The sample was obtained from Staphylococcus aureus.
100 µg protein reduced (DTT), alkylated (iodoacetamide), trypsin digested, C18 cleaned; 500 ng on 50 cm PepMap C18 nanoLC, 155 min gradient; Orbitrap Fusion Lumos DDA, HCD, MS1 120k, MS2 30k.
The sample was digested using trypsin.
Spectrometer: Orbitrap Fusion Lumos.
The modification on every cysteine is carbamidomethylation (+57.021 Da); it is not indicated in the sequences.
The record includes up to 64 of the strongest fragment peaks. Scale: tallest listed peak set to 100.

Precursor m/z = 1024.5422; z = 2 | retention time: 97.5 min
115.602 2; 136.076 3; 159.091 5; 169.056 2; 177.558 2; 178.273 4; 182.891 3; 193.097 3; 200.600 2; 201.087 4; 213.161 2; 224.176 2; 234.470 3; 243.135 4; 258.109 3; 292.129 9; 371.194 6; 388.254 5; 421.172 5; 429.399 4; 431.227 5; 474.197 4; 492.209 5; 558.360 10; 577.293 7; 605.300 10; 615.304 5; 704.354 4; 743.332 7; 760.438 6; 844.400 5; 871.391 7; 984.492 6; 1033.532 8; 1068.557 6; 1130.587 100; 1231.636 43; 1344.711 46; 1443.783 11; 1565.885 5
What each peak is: [(1130.587, "y11"), (1344.711, "y13"), (1231.636, "y12"), (1443.783, "y14"), (558.360, "y5"), (605.300, "b6"), (292.129, "b3"), (1033.532, "y10"), (577.293, "a6"), (760.438, "y7"), (371.194, "internal-GAEL"), (492.209, "b5"), (421.172, "internal-YGAE"), (388.254, "y4"), (704.354, "b7"), (243.135, "internal-EL"), (201.087, "internal-AE"), (474.197, "b5-H2O"), (258.109, "internal-GAE"), (136.076, "Y immonium"), (213.161, "internal-LV")]
Possible peptides:
1. AYGAELVLTPGSEAMK[+42.0106]GAIK	fairly high, 85%
Mods: acetylation on K16
Elemental formula: C91H150N22O29S
Explained intensity: 79%
Backbone bonds with an ion: 10 of 19
Taxon: Staphylococcus aureus